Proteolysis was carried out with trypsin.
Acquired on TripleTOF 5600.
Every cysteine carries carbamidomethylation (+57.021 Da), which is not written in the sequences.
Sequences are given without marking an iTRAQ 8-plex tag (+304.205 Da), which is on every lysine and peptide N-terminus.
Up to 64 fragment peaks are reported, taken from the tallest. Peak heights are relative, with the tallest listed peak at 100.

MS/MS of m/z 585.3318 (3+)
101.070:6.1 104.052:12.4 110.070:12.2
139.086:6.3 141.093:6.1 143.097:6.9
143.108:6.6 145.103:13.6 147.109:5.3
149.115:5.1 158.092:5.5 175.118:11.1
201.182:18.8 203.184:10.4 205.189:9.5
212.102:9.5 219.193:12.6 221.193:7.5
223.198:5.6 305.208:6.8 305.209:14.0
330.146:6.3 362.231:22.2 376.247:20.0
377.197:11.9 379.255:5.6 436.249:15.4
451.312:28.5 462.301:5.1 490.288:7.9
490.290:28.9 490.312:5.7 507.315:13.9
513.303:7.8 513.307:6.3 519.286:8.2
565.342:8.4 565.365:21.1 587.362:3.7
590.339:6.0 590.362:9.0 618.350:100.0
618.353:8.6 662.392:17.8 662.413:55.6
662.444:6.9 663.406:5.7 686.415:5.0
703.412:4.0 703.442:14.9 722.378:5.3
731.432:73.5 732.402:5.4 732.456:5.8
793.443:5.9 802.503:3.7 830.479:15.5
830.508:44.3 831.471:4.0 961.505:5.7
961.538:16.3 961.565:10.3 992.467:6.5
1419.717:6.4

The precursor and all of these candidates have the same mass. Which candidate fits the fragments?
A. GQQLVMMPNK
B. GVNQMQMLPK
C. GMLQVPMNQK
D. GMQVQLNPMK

(A)
Matches among the b and y ions: 10 for A, 4 for B, 2 for C and 4 for D.

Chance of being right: 0.99
Assignments: imm. Q = 101.070, imm. M = 104.052, int. PN = 212.102, cleaved tag = 305.209, b1 = 362.231, y1 = 451.312, a2 = 462.301, b2 = 490.290, y2 = 565.365, a3 = 590.362, b3 = 618.350, y3 = 662.413, a4 = 703.442, b4 = 731.432, y4 = 793.443, a5 = 802.503, b5 = 830.508, b6 = 961.538